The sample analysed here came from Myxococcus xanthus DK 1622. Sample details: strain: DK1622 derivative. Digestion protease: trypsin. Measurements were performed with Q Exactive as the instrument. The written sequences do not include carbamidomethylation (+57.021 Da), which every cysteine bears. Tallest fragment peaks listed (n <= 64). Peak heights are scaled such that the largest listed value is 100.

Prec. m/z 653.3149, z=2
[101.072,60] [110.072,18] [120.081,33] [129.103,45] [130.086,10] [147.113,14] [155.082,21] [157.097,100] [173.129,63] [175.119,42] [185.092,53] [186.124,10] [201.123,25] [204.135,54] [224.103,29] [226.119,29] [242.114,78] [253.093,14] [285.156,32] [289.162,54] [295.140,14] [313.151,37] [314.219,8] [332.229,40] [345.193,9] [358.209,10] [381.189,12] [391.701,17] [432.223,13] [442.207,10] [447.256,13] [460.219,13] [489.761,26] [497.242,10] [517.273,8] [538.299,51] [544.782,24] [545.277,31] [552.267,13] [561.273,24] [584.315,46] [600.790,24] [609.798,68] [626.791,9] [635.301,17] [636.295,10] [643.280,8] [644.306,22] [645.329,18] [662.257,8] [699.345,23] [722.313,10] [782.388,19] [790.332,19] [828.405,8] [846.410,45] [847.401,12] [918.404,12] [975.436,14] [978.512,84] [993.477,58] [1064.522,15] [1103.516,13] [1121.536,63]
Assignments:
147.11  y1 +K
204.14  y2 +G
332.23  y3 +K
447.26  y4 +D
584.32  y5 +H
699.35  y6 +D
846.41  y7 +F
993.48  y8 +F
497.24  y8 2+
1064.52  y9 +A
1121.54  y10 +G
561.27  y10 2+
609.80  y11 2+ +P
185.09  b2 +SP
242.11  b3 +G
313.15  b4 +A
460.22  b5 +F
722.31  b7 +FD
129.10  y1-H2O
130.09  y1-NH3
186.12  y2-H2O
314.22  y3-H2O
828.41  y7-H2O
552.27  y10-H2O 2+
600.79  y11-H2O 2+
224.10  b3-H2O
295.14  b4-H2O
442.21  b5-H2O
157.10  a2
285.16  a4
432.22  a5
644.31  precursor-H2O 2+
155.08  internal PG
226.12  internal PGA
253.09  internal DH
381.19  internal HDK
110.07  Imm-H
120.08  Imm-F
Matches:
* SPGAFFDHDKGK - high, 99%
Modifications: none | Theoretical neutral mass: 1304.6149 Da | Mass error: +0.2 ppm | Share of listed intensity explained: 63% | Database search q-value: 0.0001 | Protein: DNA-directed RNA polymerase subunit beta (rpoB, Q1D7U3) | Protein positions: 158-169 | Measured neutral mass: 1304.615 Da
Another precursor seems to contribute: SIQPVHQLDNR (2+, m/z 653.85): y1 175.12, b2 201.12, y2 289.16, y4 517.27, y5 645.33, y6 782.39, y8 978.51